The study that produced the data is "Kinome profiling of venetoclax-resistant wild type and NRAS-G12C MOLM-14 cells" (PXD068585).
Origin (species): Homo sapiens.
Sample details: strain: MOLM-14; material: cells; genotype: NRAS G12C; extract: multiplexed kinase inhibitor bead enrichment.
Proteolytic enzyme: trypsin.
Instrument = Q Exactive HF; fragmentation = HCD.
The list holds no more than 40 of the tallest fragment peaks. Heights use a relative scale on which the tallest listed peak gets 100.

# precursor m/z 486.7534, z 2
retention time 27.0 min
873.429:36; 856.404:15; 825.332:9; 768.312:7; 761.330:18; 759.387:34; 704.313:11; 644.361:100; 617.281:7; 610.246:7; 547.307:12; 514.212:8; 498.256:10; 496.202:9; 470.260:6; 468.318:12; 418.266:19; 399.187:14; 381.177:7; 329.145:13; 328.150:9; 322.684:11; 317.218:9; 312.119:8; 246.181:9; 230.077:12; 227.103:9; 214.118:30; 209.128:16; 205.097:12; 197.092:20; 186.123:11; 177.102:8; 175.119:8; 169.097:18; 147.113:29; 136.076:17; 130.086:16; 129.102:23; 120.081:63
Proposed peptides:
  VNDPETAVK	almost certain
Formula: C41H69N11O16; Monoisotopic mass: 971.4924 Da; Precursor mass error: -0.1 ppm; Share of listed intensity explained: 65%; Bond coverage: 8 of 8; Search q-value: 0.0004; From protein: Acyl-CoA dehydrogenase family member 10 (ACAD10, Q6JQN1); Residues: 231-239; Order not fixed by the main ion series: none
Fragment ions: 129.102 -> y1-18; 130.086 -> y1-17; 147.113 -> y1; 186.123 -> a2; 197.092 -> b2-17; 214.118 -> b2; 227.103 -> int PE; 230.077 -> int ND; 246.181 -> y2; 312.119 -> b3-17; 317.218 -> y3; 322.684 -> y6^2+; 328.150 -> int PET; 329.145 -> b3; 399.187 -> int PETA; 418.266 -> y4; 498.256 -> int PETAV; 547.307 -> y5; 644.361 -> y6; 759.387 -> y7; 856.404 -> y8-17; 873.429 -> y8